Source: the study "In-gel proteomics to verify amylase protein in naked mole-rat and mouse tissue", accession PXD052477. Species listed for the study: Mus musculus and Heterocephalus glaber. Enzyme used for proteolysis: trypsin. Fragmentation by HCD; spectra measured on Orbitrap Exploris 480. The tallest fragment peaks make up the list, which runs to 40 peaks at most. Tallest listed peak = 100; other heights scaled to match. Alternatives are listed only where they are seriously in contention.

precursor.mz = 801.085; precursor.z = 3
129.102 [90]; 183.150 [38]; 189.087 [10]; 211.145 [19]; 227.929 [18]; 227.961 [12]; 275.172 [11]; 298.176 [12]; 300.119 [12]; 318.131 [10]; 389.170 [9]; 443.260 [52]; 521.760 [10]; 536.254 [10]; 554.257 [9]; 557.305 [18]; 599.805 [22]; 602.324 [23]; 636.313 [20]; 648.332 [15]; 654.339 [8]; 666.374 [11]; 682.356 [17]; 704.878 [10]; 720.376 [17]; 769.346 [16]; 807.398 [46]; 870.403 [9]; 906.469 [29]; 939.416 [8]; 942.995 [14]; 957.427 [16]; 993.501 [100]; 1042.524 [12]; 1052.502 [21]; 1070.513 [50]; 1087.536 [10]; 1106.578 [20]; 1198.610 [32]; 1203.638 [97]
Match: TSEAKHDTSLKPISVSYNPAGAK
Estimated probability: 0.99
Backbone bonds with an ion: 17 of 22; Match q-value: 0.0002; Precursor neutral mass: 2400.233 Da
Peak assignments:
- y_3, 275.172
- y_5, 443.260
- y_6, 557.305
- y_7, 720.376
- y_8, 807.398
- y_9, 906.469
- y_10, 993.501
- y_11, 1106.578
- y_12, 1203.638
- y_12 2+, 602.324
- y_13 2+, 666.374
- y_18 2+, 942.995
- b_2, 189.087
- b_3, 318.131
- b_4, 389.170
- b_7, 769.346
- b_8, 870.403
- b_9, 957.427
- b_10, 1070.513
- b_11, 1198.610
- b_11 2+, 599.805
- b_12 2+, 648.332
- b_13 2+, 704.878
- y_1-H2O, 129.102
- b_3-H2O, 300.119
- b_6-H2O, 636.313
- b_9-H2O, 939.416
- b_10-H2O, 1052.502
- a_10, 1042.524
- internal PI-CO, 183.150
- internal PI, 211.145
- internal PIS, 298.176